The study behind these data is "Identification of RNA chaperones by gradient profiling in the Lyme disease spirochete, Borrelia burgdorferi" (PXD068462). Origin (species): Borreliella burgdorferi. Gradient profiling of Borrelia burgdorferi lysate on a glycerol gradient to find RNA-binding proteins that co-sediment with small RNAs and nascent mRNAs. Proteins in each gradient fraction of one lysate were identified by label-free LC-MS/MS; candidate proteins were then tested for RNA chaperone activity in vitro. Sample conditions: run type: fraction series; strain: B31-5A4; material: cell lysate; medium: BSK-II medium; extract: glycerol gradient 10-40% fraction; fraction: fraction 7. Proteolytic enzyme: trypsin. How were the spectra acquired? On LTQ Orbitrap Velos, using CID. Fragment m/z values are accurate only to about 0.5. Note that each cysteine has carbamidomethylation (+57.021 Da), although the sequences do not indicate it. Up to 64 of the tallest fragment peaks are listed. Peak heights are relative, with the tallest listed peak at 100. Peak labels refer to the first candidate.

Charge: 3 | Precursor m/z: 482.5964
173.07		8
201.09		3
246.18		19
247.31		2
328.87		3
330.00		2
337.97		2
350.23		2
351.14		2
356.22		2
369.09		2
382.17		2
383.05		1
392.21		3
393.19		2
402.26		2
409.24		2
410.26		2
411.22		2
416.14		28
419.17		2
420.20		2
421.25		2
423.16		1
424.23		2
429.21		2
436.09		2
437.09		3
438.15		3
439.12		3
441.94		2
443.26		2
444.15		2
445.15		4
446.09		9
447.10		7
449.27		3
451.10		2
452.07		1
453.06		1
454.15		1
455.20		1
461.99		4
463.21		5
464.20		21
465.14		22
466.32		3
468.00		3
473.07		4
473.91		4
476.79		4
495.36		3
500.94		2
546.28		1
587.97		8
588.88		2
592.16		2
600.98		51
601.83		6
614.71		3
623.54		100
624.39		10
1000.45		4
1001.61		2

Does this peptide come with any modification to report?
No, there is none to report.

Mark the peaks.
[(246.18, "y2 +AR"), (446.09, "y8 2+"), (495.36, "y9 2+ +V"), (587.97, "y11 2+ +GK"), (623.54, "y12 2+ +A"), (416.14, "y12 3+"), (201.09, "b2 +TV"), (600.98, "b12 2+"), (173.07, "a2"), (476.79, "precursor-H2O 3+")]

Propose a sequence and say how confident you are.
TVAGKVSEQGKDAR
Conf.: confident, 99%